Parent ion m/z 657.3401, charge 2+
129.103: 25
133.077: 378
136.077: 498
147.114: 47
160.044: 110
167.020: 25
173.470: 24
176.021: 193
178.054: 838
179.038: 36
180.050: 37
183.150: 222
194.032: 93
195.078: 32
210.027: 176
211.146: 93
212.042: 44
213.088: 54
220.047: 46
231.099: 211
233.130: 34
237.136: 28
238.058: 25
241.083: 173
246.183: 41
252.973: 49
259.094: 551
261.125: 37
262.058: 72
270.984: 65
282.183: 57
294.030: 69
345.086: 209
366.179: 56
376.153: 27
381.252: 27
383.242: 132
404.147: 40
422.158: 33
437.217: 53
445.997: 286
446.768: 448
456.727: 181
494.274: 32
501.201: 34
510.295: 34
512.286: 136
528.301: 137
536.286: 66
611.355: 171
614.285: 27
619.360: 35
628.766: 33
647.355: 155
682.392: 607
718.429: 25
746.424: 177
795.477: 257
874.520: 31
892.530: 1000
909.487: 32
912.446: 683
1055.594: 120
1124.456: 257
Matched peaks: 147.114 (y1+) | 246.183 (y2+) | 383.242 (y3+) | 512.286 (y4+) | 611.355 (y5+) | 682.392 (y6+) | 795.477 (y7+) | 892.530 (y8+) | 446.768 (y8++) | 1055.594 (y9+) | 528.301 (y9++) | 259.094 (b2+) | 422.158 (b3+) | 129.103 (y1-H2O+) | 494.274 (y4-H2O+) | 874.520 (y8-H2O+) | 241.083 (b2-H2O+) | 404.147 (b3-H2O+) | 501.201 (b4-H2O+) | 614.285 (b5-H2O+) | 231.099 (a2+) | 183.150 (int(PI-CO)) | 211.146 (int(PI)) | 233.130 (int(YP-CO)) | 237.136 (int(HV)) | 261.125 (int(YP)) | 282.183 (int(PIA)) | 366.179 (int(VEH)) | 381.252 (int(PIAV)) | 437.217 (int(AVEH)) | 510.295 (int(PIAVE)) | 647.355 (int(PIAVEH)) | 136.077 (imm. Y)
Peptide: EEYPIAVEHVK, 99%
PTMs: none | Molecular formula: C60H92N14O19 | Monoisotopic mass: 1312.6663 Da | Bonds covered: 9 of 10 | Measured neutral mass: 1312.666 Da

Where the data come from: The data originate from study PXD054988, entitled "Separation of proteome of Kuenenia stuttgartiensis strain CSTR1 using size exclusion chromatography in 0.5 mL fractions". This one is from Candidatus Kuenenia stuttgartensis. The sample: run type: fraction series; strain: CSTR1; material: cell extract; extract: size exclusion fraction F18 (0.5 mL); fraction: F18. The digesting enzyme was trypsin. Fragmentation by HCD; spectra measured on Orbitrap Fusion.